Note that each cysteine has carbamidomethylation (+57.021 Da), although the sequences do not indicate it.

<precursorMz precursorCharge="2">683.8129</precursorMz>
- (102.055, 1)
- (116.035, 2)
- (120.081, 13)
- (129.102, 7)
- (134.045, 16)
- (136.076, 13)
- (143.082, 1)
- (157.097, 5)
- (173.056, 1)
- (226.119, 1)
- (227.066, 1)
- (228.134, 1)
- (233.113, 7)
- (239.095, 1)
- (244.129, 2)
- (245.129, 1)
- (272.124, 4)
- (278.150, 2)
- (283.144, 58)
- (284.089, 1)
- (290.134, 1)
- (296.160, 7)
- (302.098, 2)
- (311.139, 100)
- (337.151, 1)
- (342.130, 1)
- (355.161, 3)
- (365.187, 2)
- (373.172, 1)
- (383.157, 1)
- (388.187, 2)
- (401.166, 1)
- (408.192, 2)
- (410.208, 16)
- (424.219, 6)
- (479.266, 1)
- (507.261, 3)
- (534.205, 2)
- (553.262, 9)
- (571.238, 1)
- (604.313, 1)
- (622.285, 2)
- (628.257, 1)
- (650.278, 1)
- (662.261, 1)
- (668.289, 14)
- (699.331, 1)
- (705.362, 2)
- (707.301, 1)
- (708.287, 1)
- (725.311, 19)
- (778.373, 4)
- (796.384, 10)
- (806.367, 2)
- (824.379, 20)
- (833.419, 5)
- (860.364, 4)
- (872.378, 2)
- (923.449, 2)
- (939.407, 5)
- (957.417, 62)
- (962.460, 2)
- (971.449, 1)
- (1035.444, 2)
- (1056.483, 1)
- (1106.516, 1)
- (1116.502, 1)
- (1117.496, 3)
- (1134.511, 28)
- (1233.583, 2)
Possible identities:
- FYVPPTQEDGVD - 99%
PTMs: none | Chemical formula: C62H87N13O22 | Precursor error: +1.7 ppm | Intensity explained: 82% | Bond coverage: 10 of 11 | From protein: FACT complex subunit SSRP1 (SSRP1, Q08945) | Organism: Homo sapiens | Observed mass: 1365.611 Da | Order not fixed by the main ion series: F1-Y2
Assigned peaks: [(311.139, "b2"), (957.417, "y9"), (283.144, "a2"), (1134.511, "b10"), (410.208, "b3"), (134.045, "y1"), (668.289, "internal PPTQED"), (136.076, "Imm-Y"), (120.081, "Imm-F"), (553.262, "internal PPTQE"), (129.102, "internal GV-CO"), (296.160, "internal PPT"), (233.113, "y2"), (424.219, "internal PPTQ"), (157.097, "internal GV"), (833.419, "b7"), (939.407, "y9-H2O"), (272.124, "y3-H2O"), (860.364, "y8"), (507.261, "b4"), (302.098, "internal EDG"), (1233.583, "b11"), (278.150, "internal PPT-H2O"), (962.460, "b8"), (534.205, "y5"), (705.362, "b6"), (116.035, "y1-H2O"), (1106.516, "a10"), (628.257, "internal PTQEDG"), (1116.502, "b10-H2O"), (662.261, "y6"), (401.166, "internal EDGV"), (604.313, "b5"), (284.089, "internal EDG-H2O"), (1056.483, "y10"), (290.134, "y3"), (173.056, "internal DG"), (571.238, "internal PTQED"), (479.266, "a4"), (102.055, "Imm-E")]

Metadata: This one is from Homo sapiens. Experimental condition: material: cells; strain: 143B.TK- and its rho0 derivative (mixed); method: SILAC labelling, Q Exactive; silac mix: rho0 cells versus parental 143B.TK- cells. Peptides were fragmented with HCD.